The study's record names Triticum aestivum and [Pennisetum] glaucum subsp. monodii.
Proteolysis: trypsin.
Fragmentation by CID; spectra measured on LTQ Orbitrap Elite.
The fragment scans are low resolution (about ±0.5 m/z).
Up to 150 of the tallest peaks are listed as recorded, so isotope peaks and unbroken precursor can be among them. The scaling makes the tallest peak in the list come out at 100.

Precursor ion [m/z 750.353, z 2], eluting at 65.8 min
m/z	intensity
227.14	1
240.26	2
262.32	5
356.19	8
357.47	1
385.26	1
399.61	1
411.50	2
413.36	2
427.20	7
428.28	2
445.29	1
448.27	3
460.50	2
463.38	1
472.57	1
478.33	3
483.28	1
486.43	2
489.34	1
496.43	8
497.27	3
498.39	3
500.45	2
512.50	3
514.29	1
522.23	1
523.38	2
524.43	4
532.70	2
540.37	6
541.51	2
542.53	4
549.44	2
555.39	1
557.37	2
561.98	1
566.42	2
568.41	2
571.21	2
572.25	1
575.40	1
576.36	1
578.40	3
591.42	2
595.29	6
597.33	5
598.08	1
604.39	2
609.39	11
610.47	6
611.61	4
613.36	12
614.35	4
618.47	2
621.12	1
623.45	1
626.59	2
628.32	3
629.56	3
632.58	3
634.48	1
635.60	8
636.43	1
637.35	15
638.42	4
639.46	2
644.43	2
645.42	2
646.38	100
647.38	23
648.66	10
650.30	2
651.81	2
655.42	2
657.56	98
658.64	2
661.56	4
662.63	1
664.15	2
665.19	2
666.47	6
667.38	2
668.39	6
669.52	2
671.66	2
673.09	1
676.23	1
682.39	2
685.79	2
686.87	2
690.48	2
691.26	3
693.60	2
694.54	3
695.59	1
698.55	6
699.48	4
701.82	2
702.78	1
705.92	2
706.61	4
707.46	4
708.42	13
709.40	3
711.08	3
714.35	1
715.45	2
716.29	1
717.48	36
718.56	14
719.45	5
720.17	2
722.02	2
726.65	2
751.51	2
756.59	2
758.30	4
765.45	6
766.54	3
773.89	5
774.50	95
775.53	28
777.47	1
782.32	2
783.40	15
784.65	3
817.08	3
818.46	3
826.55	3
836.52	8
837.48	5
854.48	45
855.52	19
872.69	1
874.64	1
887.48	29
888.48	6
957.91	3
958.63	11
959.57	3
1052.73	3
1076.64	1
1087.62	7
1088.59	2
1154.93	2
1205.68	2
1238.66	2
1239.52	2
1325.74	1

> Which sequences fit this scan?
#1 DAPEEALGAPTGESR (99%)

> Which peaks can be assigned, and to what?
y2+ = 262.32, y4+ = 448.27, y5+ = 549.44, b6-H2O+ = 595.29, b6+ = 613.36, b6+ isotope = 614.35, y6+ = 646.38, y6+ isotope = 647.38, y13-H2O++ = 648.66, y13++ = 657.56, b7-H2O+ = 708.42, b7-H2O+ isotope = 709.40, y7+ = 717.48, y7+ isotope = 718.56, b8-H2O+ = 765.45, b8-H2O+ isotope = 766.54, y8+ = 774.50, y8+ isotope = 775.53, b8+ = 783.40, b9-H2O+ = 836.52, b9-H2O+ isotope = 837.48, b9+ = 854.48, b9+ isotope = 855.52, y9+ = 887.48, y9+ isotope = 888.48, y10+ = 958.63, y10+ isotope = 959.57, y11+ = 1087.62, y11+ isotope = 1088.59, b13+ = 1238.66

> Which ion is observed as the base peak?
At m/z 646.38: y6+, corresponding to the last 6 residues (PTGESR), charge 1+.